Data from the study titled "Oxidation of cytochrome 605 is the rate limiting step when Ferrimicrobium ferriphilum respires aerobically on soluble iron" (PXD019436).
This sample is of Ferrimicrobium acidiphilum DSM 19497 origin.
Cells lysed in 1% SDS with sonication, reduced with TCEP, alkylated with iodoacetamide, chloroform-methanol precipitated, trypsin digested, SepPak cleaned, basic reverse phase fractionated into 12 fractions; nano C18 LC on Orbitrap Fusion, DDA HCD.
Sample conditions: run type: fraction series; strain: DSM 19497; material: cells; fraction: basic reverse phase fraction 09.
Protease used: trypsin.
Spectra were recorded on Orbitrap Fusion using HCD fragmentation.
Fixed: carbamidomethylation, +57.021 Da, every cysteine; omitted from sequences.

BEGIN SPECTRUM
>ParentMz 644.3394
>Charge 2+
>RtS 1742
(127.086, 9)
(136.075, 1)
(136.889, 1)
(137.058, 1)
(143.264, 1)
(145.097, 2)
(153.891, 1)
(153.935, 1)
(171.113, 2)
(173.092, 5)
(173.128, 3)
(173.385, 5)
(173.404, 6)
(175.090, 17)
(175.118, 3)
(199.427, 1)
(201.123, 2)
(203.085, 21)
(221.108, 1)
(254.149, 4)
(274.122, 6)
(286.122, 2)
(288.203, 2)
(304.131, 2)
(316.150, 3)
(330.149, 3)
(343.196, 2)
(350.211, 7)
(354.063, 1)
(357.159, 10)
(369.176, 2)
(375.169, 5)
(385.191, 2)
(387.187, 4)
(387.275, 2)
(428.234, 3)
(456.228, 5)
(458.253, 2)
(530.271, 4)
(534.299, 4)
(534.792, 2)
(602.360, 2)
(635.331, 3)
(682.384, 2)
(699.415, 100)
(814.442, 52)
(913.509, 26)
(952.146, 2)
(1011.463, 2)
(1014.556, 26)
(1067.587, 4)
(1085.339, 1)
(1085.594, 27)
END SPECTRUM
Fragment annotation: AT-CO internal = 145.097 | AT internal = 173.092 | TV-CO internal = 173.128 | a2 = 175.090 | y1 = 175.118 | TV internal = 201.123 | b2 = 203.085 | b3 = 274.122 | MAT-H2O internal = 286.122 | y2 = 288.203 | MAT internal = 304.131 | TVD internal = 316.150 | y6++ = 350.211 | b4-H2O = 357.159 | b4 = 375.169 | ATVD internal = 387.187 | y3 = 387.275 | b5-H2O = 456.228 | y10-H2O++ = 534.299 | y10-NH3++ = 534.792 | y5 = 602.360 | parent-H2O++ = 635.331 | y6-NH3 = 682.384 | y6 = 699.415 | y7 = 814.442 | y8 = 913.509 | y9 = 1014.556 | y10-H2O = 1067.587 | y10 = 1085.594
Suggested sequence: AMATVDPSQVIR
Reliability: high
Mods: none | Formula: C54H94N16O18S | Calculated mass: 1286.6653 Da | Error: -0.8 ppm | Species: Ferrimicrobium acidiphilum | Neutral mass: 1286.664 Da | Residues the ladder does not order: A1-M2, S8-Q9